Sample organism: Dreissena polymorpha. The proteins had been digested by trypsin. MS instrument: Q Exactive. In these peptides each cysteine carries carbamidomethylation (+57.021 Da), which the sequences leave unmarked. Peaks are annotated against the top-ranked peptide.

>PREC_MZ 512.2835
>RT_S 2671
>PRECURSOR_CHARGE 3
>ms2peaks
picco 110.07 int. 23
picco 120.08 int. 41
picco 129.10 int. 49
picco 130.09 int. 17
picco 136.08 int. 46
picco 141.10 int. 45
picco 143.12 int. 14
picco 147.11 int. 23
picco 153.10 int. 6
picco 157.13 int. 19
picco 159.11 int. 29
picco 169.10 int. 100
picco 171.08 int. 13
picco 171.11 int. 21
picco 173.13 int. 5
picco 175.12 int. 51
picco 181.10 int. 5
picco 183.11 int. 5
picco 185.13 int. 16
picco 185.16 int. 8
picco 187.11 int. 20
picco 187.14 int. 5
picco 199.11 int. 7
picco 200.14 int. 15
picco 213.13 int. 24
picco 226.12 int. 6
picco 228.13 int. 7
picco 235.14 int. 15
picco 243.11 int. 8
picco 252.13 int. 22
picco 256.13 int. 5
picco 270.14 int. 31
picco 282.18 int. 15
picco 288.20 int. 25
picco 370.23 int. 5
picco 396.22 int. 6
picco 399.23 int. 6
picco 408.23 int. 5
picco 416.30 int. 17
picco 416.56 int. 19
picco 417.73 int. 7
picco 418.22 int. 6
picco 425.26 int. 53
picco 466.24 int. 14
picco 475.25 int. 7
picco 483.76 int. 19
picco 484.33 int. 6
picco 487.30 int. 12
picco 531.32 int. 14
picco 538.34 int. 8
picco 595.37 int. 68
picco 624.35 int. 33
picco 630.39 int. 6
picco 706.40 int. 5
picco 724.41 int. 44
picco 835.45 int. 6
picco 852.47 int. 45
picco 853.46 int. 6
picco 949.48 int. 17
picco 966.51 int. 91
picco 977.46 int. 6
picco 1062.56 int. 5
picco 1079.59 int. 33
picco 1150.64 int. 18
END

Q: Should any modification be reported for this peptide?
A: No, nothing to report.

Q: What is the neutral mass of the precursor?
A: 1533.829 Da, found by subtracting 1.00728 from the m/z and multiplying the difference by 3.

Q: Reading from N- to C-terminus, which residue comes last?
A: Arginine, R.

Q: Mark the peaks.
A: 110.07: Imm-H | 143.12: int(GI-CO) | 157.13: int(AI-CO) | 159.11: a2 | 169.10: b2-H2O | 171.11: int(GI) | 175.12: y1 | 181.10: int(TP-H2O) | 185.13: int(AI) | 187.11: b2 | 199.11: int(TP) | 200.14: int(IN-CO) | 228.13: int(IN) | 243.11: int(NQ) | 270.14: b3-H2O | 282.18: int(PAI) | 288.20: y2 | 396.22: int(PAIN) | 408.23: y3-NH3 | 416.56: y11+++ | 417.73: y7-H2O++ | 418.22: y7-NH3++ | 425.26: y3 | 475.25: y8-NH3++ | 483.76: y8++ | 538.34: y4 | 595.37: y5 | 624.35: y11++ | 706.40: y6-H2O | 724.41: y6 | 835.45: y7-NH3 | 852.47: y7 | 949.48: y8-NH3 | 966.51: y8 | 1062.56: y9-NH3 | 1079.59: y9 | 1150.64: y10

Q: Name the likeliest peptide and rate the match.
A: VSTPAINQEGIHIR [99%]